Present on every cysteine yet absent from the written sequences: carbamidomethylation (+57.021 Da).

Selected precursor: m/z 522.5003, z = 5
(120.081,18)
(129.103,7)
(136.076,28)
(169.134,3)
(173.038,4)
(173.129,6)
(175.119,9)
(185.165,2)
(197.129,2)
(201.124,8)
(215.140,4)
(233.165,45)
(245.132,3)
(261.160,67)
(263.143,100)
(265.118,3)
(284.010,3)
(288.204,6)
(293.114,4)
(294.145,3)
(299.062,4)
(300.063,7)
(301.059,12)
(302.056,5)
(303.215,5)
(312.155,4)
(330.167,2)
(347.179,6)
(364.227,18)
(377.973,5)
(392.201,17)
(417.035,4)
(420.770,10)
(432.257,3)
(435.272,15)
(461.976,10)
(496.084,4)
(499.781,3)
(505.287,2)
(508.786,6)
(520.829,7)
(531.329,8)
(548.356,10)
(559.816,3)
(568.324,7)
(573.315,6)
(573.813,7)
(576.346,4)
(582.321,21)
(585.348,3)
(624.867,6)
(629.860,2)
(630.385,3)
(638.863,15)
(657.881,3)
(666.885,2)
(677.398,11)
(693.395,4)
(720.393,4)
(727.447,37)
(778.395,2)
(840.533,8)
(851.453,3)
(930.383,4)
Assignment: KAFIRQNASFLYETVLPVVEKR (almost certain)
Modified residues: none
Chemical formula: C121H194N32O32
Precursor mass error: +4.4 ppm
Matched intensity: 36%
Backbone bonds with an ion: 11 of 21
Measured neutral mass: 2607.465 Da
Order not shown by the fragments: K1-S9, T14-V15, P17-V18
Assignments:
* 727.447 = y6
* 136.076 = immonium Y
* 582.321 = b10 2+
* 120.081 = immonium F
* 364.227 = y6 2+
* 638.863 = b11 2+
* 420.770 = y7 2+
* 175.119 = y1
* 531.329 = y4
* 840.533 = y7
* 573.813 = b10-NH3 2+
* 520.829 = y9 2+
* 508.786 = b9 2+
* 573.315 = b10-H2O 2+
* 303.215 = y2
* 312.155 = ETV-H2O internal
* 576.346 = y10-H2O 2+
* 720.393 = b12 2+
* 657.881 = y11-H2O 2+
* 585.348 = y10 2+
* 499.781 = b9-H2O 2+
* 432.257 = y3
* 330.167 = ETV internal
* 629.860 = b11-H2O 2+
* 666.885 = y11 2+

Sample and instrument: Sample source (organism): Homo sapiens. Digested with trypsin. The technique used to fragment the peptides was HCD.